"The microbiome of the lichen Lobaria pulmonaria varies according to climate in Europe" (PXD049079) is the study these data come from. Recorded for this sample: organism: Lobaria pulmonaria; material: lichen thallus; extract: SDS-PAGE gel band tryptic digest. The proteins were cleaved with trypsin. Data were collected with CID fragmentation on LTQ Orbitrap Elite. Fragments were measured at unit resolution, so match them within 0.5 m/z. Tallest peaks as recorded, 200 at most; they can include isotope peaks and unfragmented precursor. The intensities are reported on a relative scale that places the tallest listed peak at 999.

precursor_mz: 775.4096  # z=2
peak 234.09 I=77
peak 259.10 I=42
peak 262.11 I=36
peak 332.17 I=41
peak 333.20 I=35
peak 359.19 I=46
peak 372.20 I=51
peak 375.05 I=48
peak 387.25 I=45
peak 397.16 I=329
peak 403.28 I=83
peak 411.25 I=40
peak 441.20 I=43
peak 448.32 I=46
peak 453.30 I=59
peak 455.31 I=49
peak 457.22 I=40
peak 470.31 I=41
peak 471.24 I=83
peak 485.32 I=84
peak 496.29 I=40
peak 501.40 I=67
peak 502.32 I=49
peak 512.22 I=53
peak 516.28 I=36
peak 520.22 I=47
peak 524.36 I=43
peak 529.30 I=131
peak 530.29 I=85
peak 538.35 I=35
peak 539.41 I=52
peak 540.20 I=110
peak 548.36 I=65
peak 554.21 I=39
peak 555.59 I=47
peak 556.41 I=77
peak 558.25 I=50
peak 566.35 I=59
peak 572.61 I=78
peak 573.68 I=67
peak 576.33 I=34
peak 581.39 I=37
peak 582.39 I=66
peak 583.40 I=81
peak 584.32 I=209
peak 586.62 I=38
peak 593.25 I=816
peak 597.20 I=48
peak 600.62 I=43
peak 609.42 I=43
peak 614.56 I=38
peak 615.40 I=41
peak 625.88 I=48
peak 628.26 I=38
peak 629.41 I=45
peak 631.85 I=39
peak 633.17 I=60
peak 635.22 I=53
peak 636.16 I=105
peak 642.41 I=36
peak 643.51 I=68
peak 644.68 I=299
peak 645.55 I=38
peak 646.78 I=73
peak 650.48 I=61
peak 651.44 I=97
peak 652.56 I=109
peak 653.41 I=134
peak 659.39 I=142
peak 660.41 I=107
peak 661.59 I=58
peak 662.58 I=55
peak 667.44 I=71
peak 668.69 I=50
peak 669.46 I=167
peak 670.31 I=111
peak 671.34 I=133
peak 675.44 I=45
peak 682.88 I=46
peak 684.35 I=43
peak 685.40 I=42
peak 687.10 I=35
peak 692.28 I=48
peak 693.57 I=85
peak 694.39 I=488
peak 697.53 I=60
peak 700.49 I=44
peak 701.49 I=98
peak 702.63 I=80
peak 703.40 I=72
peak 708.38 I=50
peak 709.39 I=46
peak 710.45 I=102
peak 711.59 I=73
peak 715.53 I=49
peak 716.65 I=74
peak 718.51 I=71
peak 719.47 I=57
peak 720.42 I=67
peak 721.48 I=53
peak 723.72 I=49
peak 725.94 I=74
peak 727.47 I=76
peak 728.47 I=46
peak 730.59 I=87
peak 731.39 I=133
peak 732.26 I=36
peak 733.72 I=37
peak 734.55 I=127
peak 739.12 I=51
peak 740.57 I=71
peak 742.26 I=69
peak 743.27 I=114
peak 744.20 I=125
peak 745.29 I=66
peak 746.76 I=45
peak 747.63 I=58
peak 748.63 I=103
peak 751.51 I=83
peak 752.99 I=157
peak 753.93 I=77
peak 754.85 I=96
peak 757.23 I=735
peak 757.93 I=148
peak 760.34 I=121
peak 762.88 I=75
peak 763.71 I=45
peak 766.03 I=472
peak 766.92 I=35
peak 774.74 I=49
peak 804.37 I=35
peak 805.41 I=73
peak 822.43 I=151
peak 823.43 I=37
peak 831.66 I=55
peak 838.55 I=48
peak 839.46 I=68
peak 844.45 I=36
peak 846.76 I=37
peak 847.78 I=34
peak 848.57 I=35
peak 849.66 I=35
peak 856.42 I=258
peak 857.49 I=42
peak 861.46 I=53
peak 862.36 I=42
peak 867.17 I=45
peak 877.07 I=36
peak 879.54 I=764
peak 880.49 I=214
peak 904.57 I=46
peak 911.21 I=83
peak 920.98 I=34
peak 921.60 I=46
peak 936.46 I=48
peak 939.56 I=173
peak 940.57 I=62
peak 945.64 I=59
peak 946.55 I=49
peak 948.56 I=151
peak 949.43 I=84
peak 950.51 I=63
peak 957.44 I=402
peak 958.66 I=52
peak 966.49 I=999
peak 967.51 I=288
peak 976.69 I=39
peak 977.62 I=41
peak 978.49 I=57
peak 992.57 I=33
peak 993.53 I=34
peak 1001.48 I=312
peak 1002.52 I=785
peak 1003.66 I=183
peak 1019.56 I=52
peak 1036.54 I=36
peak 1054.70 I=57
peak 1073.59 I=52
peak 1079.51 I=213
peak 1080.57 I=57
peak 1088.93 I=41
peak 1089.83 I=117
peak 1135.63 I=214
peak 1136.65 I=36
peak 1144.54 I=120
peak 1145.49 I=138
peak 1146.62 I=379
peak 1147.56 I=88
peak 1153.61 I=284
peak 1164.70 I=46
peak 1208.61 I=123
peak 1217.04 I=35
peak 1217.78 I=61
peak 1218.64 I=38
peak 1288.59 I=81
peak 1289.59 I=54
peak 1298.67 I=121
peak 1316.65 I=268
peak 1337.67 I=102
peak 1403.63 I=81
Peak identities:
234.09  y2
397.16  y3
496.29  y4
593.25  y5
694.39  y6
822.43  y7
879.54  y8
966.49  y9
1079.51  y10
1208.61  y11
1337.67  y12
669.46  y12++
471.24  b4
584.32  b5
671.34  b6
856.42  b8
957.44  b9
1153.61  b11
1316.65  b12
1403.63  b13
576.33  y5-NH3
804.37  y7-H2O
805.41  y7-NH3
861.46  y8-H2O
453.30  b4-H2O
566.35  b5-H2O
653.41  b6-H2O
710.45  b7-H2O
939.56  b9-H2O
1036.54  b10-H2O
1135.63  b11-H2O
1298.67  b12-H2O
766.03  precursor-H2O++
823.43  y7 isotope
857.49  b8 isotope
880.49  y8 isotope
940.57  b9-H2O isotope
967.51  y9 isotope
1080.57  y10 isotope
Sequences that fit: {"VLEQ[+0.9840]LSGQTPVYSK": "99%"}
Modified residues: deamidation on Q4; Elemental formula: C69H112N16O24; Theoretical neutral mass: 1548.8035 Da; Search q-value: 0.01; Precursor neutral mass: 1548.805 Da; Residues whose order the peaks leave open: V1-L2